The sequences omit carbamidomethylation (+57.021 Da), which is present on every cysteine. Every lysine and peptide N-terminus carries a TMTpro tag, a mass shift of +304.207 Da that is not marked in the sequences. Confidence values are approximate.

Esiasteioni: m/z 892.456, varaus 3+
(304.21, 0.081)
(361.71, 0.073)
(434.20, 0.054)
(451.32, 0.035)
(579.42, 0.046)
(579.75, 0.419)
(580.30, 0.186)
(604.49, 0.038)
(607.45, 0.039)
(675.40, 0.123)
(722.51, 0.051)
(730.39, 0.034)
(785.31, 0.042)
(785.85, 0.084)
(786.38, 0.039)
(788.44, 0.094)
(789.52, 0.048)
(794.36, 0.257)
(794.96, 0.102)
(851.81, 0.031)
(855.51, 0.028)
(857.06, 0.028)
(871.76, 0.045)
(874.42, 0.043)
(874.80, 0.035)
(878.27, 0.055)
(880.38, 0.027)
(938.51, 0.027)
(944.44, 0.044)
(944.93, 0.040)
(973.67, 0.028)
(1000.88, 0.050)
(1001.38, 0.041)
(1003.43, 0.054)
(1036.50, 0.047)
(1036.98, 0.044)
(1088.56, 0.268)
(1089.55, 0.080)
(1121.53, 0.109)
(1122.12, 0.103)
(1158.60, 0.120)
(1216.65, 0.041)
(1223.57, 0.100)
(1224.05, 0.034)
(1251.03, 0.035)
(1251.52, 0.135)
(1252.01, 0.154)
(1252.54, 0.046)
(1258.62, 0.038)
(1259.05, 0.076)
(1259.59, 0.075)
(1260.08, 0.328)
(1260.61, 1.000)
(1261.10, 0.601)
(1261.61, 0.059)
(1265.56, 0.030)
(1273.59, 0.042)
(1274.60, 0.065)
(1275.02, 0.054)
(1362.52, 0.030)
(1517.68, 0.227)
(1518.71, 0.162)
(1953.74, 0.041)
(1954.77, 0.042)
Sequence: EGLAINADQWDGYTDDRK
Confidence in the match: 0.99
Formula: C104[13C]14H181N27[15N]4O39
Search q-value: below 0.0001
From protein: Putative secreted alkaline phosphatase (KY5_2046, A0A291Q6J6)
Location: 371-388
Species: Streptomyces formicae
Measured neutral mass: 2674.346 Da
Fragment annotation: 304.21 (y2++), 361.71 (y3++), 434.20 (b1), 451.32 (y1), 579.75 (y7++), 607.45 (y2), 675.40 (b4), 722.51 (y3), 730.39 (y9++), 785.31 (y10-H2O++), 788.44 (b5), 789.52 (b5 iso1), 794.36 (y10++), 851.81 (y11++), 938.51 (y5), 944.44 (y13++), 973.67 (b7), 1000.88 (y14++), 1036.50 (y15++), 1088.56 (b8), 1089.55 (b8 iso1), 1121.53 (y17++), 1158.60 (y7), 1216.65 (b9), 1273.59 (y8), 1517.68 (b11), 1518.71 (b11 iso1), 1953.74 (b15), 1954.77 (b15 iso1)

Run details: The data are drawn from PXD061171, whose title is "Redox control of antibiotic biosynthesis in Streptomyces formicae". This one is from Streptomyces formicae. The sample: material: whole-cell biomass; medium: SFM agar; time: 5 days growth. Proteins were proteolysed with trypsin. Mass spectrometer Orbitrap Eclipse, fragmentation CID. Low-resolution MS/MS; allow 0.5 m/z on fragment masses.